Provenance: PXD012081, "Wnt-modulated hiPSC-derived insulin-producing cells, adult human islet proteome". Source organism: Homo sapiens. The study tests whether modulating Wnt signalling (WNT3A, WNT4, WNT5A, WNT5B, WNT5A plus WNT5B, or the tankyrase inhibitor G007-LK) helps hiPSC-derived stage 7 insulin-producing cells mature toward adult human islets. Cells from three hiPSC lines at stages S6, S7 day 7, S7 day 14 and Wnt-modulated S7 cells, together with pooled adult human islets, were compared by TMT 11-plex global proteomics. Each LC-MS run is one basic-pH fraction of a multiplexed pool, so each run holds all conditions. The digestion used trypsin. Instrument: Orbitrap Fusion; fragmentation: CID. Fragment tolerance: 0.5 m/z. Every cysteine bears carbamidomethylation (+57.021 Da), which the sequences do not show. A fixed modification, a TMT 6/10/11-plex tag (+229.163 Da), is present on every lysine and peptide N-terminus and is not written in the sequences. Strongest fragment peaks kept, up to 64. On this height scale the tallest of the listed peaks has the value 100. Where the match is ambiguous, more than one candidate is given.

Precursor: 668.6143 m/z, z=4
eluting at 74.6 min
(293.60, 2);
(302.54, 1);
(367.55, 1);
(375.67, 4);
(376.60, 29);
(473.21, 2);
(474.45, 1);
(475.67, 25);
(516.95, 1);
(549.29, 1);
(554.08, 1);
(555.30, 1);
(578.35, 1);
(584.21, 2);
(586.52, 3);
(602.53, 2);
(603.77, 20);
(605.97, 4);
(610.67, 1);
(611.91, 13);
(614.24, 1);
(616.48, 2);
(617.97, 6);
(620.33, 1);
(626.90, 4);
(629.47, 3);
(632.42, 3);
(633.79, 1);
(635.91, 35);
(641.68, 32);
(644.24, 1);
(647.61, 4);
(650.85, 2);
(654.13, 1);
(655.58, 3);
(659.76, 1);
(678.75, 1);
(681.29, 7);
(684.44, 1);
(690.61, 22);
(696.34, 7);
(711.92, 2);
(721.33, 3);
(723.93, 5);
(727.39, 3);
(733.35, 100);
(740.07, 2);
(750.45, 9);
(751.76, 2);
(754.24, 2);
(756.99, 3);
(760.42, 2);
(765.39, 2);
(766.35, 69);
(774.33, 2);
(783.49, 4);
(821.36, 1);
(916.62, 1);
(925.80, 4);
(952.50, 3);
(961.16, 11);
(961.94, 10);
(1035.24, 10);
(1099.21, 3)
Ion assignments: 733.35 [b15^3+] | 766.35 [b16^3+] | 641.68 [b13^3+] | 376.60 [y1] | 475.67 [y2] | 690.61 [b14^3+] | 603.77 [y3] | 1035.24 [b14^2+] | 750.45 [y4] | 629.47 [b3] | 740.07 [b8^2+]
Hits:
- YVHKDETM(ox)SPSTAFQVK	confident, 99%
Modified residues: oxidation on M8
Calculated monoisotopic mass: 2670.4296 Da
Mass error: -0.6 ppm
Backbone bonds with an ion: 6 of 16
Taxon: Homo sapiens
Observed mass: 2670.428 Da
Order not shown by the fragments: Y1-H3, K4-M8, S9-A13